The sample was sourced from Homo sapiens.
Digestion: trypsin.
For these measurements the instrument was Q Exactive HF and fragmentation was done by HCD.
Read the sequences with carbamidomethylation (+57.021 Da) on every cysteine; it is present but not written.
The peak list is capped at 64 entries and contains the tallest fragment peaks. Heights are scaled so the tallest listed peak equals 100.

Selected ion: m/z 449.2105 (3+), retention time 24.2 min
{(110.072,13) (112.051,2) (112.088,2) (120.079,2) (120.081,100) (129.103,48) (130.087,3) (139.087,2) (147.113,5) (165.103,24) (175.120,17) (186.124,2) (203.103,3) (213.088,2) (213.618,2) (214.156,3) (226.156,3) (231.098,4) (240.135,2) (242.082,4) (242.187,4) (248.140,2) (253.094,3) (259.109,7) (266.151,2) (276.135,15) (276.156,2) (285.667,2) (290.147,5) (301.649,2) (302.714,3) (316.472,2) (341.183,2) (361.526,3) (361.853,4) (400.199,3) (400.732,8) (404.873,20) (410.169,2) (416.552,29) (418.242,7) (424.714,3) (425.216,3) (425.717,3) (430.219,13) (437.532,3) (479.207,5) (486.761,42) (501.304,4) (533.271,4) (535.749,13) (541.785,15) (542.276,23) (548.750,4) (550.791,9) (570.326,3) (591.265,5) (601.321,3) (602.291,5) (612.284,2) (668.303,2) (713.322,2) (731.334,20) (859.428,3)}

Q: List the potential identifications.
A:
* FQLKES[Phospho]DKDR - secure

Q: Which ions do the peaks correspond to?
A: y1 = 175.12, y2 = 290.15, y3 = 418.24, y4 = 533.27, y7^2 = 479.21, y8^2 = 535.75, b2 = 276.14, y5-H3PO4 = 602.29, y5-H3PO4^2 = 301.65, y6-H3PO4 = 731.33, y7-H3PO4 = 859.43, y7-H3PO4^2 = 430.22, y8-H3PO4^2 = 486.76, y9-H3PO4^2 = 550.79, y9-NH3^2 = 591.27, b2-NH3 = 259.11, a2 = 248.14, precursor-H3PO4^3 = 416.55, internal LK = 242.19, immonium R-NH3 = 112.09, immonium F = 120.08